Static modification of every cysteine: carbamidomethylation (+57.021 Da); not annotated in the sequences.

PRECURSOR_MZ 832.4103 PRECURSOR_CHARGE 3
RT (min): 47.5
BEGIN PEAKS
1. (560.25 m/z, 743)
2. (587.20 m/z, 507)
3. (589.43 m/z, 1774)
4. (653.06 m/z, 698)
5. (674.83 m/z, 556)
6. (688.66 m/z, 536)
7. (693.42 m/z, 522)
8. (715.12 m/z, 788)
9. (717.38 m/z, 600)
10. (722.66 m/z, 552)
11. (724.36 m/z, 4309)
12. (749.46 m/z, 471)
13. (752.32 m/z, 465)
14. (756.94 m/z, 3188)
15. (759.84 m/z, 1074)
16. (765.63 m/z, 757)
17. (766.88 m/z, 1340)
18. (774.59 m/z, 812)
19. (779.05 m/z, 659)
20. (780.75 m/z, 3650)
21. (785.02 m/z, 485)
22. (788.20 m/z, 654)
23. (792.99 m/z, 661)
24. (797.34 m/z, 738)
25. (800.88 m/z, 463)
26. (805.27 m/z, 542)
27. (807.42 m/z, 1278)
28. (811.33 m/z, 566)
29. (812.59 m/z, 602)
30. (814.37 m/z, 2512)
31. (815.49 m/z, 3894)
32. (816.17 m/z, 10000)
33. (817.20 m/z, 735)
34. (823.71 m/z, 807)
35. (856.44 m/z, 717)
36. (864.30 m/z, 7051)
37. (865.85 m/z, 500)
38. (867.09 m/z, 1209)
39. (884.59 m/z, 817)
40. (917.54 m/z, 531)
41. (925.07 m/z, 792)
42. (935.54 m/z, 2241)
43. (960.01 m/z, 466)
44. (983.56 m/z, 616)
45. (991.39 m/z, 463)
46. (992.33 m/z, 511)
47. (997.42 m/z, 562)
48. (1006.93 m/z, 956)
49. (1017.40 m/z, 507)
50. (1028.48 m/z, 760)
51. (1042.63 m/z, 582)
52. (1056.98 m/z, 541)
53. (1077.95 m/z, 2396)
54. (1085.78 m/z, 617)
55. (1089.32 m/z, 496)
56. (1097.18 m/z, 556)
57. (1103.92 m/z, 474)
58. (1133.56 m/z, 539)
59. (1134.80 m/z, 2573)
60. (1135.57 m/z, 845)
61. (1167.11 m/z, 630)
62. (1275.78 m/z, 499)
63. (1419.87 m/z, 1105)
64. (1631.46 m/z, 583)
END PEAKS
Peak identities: y7 = 864.30, y8 +A = 935.54, y10^2 +AL = 560.25, y13^2 +LPV = 715.12, b13^2 = 724.36, b14^2 +L = 780.75, b15^2 +A = 816.17, b15-18^2 = 807.42
Possible sequences:
#1 SADLIHWEDLPVALAPDQAYDR | 0.90
Modified residues: none
Formula: C112H167N29O36
Calculated mass: 2494.2129 Da
Precursor mass error: -1.5 ppm
Share of listed intensity explained: 38%
Source protein: Sucrose-6-phosphate hydrolase (C8U37_11029, A0A2T5IJW3)
Residues: 78-99

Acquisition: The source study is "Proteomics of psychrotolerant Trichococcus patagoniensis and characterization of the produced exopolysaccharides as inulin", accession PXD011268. Organism: Trichococcus patagoniensis. The sample: strain: DSM 18806T; material: cells; treatment: growth at 30 °C; extract: French press lysate, in-gel tryptic digest; fraction: gel slice b. Enzyme: trypsin. Spectra were recorded on LTQ Orbitrap using CID fragmentation. MS2 resolution: low (0.5 m/z tolerance).